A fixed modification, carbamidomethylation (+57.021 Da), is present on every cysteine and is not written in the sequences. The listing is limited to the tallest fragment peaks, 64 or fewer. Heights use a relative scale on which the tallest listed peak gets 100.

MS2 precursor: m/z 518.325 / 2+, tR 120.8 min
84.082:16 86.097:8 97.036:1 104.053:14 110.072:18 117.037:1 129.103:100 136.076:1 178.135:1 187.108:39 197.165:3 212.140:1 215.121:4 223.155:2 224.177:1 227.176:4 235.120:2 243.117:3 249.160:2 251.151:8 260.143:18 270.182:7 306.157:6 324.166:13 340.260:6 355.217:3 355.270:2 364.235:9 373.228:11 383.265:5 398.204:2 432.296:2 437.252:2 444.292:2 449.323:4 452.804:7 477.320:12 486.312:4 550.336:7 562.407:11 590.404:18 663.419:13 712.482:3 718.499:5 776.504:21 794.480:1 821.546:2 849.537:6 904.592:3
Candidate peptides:
  MKLLLLHPA (confident)
Calculated mass: 1034.6311 Da; Intensity explained: 60%; Bond coverage: 7 of 8; Protein's organism: Homo sapiens; Residues the ladder does not order: P8-A9
Marked peaks:
84.082	immonium K-NH3
86.097	immonium L/I
104.053	immonium M
110.072	immonium H
187.108	y2
223.155	internal LH-CO
227.176	internal LL
235.120	internal HP
243.117	b2-NH3
251.151	internal LH
260.143	b2
306.157	y3-H2O
324.166	y3
340.260	internal LLL
355.217	b3-H2O
355.270	internal KLL
364.235	internal LLH
373.228	b3
437.252	y4
444.292	y8-NH3++
452.804	y8++
477.320	internal LLLH
486.312	b4
550.336	y5
663.419	y6
712.482	b6
776.504	y7
821.546	a7
849.537	b7
904.592	y8

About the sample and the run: The sample was sourced from Homo sapiens. The sample: material: glioblastoma cell line cells. Fragmentation | HCD.